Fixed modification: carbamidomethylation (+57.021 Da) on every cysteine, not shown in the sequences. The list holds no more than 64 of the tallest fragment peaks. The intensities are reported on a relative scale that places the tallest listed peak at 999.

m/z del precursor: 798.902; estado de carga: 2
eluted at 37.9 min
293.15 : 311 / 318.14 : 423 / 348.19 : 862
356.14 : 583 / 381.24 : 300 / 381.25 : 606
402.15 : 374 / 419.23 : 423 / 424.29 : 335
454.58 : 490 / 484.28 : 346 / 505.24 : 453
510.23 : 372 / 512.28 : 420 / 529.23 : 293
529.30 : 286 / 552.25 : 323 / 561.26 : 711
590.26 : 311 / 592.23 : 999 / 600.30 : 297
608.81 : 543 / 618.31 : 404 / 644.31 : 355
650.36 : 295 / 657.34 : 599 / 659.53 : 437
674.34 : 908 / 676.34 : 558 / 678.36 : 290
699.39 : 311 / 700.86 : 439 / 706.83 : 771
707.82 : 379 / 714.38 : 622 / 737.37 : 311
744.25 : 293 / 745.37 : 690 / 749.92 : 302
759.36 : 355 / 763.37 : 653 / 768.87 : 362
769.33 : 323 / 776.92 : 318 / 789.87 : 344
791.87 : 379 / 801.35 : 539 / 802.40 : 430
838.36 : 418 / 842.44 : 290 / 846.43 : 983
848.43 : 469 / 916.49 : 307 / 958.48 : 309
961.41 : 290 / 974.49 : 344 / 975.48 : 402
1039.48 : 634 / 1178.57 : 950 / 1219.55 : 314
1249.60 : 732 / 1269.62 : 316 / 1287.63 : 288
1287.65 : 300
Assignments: 561.26 = y5 | 674.34 = y6 | 745.37 = y7 | 846.43 = y8 | 974.49 = y9 | 1178.57 = y11 | 1249.60 = y12 | 706.83 = y13++ | 763.37 = y14++ | 348.19 = b3 | 419.23 = b4 | 975.48 = y9 isotope
Peptide: ALYAGFQTAIGENNK
How sure: near certain
Other contenders: -
Modified residues: none | Monoisotopic mass: 1595.7944 Da | Measured neutral mass: 1595.789 Da | Order taken from the database: G5-F6, G11-K15

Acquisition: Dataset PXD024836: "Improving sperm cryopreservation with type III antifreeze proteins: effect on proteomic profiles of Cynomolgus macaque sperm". Experimental condition: organism: Macaca fascicularis; material: sperm. Protease used: trypsin. Data acquired on timsTOF Pro.